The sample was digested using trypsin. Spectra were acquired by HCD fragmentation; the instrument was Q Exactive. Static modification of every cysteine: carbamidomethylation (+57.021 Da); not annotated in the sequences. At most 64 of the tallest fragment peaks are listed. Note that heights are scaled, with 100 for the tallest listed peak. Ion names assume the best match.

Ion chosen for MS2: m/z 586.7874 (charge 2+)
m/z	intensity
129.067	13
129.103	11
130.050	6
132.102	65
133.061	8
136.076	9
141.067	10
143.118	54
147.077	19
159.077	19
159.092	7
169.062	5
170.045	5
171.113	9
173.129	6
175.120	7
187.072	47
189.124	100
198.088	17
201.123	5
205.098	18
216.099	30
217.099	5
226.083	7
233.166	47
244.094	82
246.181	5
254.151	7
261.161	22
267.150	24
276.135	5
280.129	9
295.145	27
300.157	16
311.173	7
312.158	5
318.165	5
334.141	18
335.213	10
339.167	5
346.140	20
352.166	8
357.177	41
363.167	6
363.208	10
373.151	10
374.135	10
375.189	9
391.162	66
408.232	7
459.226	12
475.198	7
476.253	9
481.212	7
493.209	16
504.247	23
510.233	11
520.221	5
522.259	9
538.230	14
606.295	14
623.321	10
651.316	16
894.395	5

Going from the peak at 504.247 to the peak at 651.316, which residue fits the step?
The difference is 147.069, which corresponds to phenylalanine (F), residue mass 147.068.

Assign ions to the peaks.
y1+ (132.10); y2+ (189.12); y3+ (318.17); y4+ (375.19); y5+ (522.26); b2+ (261.16); b4+ (504.25); b5+ (651.32); y2-H2O+ (171.11); y3-H2O+ (300.16); y4-H2O+ (357.18); y8-H2O+ (894.40); a2+ (233.17); a4+ (476.25); a5+ (623.32); int. GEG-H2O (226.08); int. GEG (244.09); int. FGE (334.14); int. FFG (352.17); int. FDQ (391.16); int. FFGE (481.21); int. FDQF (538.23)

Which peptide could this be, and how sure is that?
LFDQFFGEGL
How sure: almost certain